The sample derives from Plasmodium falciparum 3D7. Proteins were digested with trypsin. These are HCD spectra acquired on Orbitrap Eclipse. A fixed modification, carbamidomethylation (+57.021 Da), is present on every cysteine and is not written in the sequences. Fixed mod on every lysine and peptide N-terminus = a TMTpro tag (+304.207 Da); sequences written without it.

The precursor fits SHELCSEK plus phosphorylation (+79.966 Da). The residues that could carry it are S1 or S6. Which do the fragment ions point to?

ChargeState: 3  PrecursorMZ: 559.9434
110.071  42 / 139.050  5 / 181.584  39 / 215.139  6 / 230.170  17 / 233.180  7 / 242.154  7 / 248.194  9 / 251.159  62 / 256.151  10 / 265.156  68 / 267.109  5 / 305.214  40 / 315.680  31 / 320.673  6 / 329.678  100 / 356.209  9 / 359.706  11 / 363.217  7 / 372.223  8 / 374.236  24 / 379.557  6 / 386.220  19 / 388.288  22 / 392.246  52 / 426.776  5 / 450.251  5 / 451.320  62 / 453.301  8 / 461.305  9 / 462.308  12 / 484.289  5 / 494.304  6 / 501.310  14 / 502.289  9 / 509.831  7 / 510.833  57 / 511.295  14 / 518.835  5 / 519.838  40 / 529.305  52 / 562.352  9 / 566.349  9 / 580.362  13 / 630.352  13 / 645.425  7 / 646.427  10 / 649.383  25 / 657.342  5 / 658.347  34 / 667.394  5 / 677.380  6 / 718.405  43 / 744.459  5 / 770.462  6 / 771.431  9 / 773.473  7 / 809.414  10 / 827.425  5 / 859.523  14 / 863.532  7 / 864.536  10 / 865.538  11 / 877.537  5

Result: site S6, SHELCS[+79.9663]EK. Checked against b2^2 at 265.156, b3^2 at 329.678 and b2 at 529.305: S6 fits, no fit for S1.

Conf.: 99%
Annotated peaks: imm H 110.071; b2-H2O^2 256.151; b2^2 265.156; internal HE 267.109; tag ion 305.214; b3-H2O^2 320.673; b3^2 329.678; b4^2 386.220; b1 392.246; y1 451.320; a2 501.310; b2-H2O 511.295; b2 529.305; y2-H2O 562.352; y2 580.362; a3 630.352; y3-H3PO4 649.383; b3 658.347; b4 771.431; y4-H3PO4 809.414